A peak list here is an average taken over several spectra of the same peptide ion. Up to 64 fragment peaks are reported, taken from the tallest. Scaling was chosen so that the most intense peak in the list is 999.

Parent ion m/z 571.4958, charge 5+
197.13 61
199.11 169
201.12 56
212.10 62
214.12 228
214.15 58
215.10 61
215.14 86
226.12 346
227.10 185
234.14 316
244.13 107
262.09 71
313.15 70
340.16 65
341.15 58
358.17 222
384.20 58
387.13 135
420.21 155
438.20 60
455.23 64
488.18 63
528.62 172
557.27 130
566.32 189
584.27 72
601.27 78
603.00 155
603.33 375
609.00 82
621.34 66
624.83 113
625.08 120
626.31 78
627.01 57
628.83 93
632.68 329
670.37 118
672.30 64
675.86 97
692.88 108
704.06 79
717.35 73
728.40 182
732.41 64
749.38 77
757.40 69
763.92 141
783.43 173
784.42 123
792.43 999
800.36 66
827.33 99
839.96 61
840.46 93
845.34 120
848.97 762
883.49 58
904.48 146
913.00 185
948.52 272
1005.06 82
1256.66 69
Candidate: GSVNPEC(cam)TLAQLGAAKMWRLLHGESK (0.99)
Chemical formula: C123H201N37O37S2
Calculated mass: 2852.4426 Da
Share of listed intensity explained: 80%
From protein: Isocitrate lyase (aceA, P0A9G6)
Location: 37-62
Species: Escherichia coli
Residues whose order the peaks leave open: G1-V3, M17-R19, G23-E24, S25-K26
Marked peaks:
792.43	y14^2
848.97	y15^2
226.12	b3-H2O
632.68	y17^3
234.14	y2
948.52	y17^2
214.12	VN internal
358.17	b4
566.32	y15^3
913.00	y16^2
227.10	PE internal
728.40	y12^2
783.43	y7
528.62	y14^3
199.11	PE-CO internal
420.21	y4
904.48	y16-NH3^2
763.92	y13^2
387.13	PEC(cam) internal
557.27	y5
784.42	y7 M+1
845.34	b8
692.88	y11^2
244.13	b3
827.33	b8-H2O
628.83	y10^2
840.46	y15-NH3^2
215.14	TL internal
1005.06	y18^2
609.00	y16^3
704.06	y19^3
601.27	PEC(cam)TL internal
584.27	b6
262.09	C(cam)T internal
757.40	y20^3
1256.66	y10
340.16	b4-H2O
672.30	PEC(cam)TLA internal
455.23	b5
488.18	PEC(cam)T internal
212.10	NP internal
839.96	y15-H2O^2
197.13	TL-H2O internal
438.20	b5-NH3
341.15	b4-NH3

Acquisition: Sample origin: Escherichia coli. Peptide fragmentation: HCD.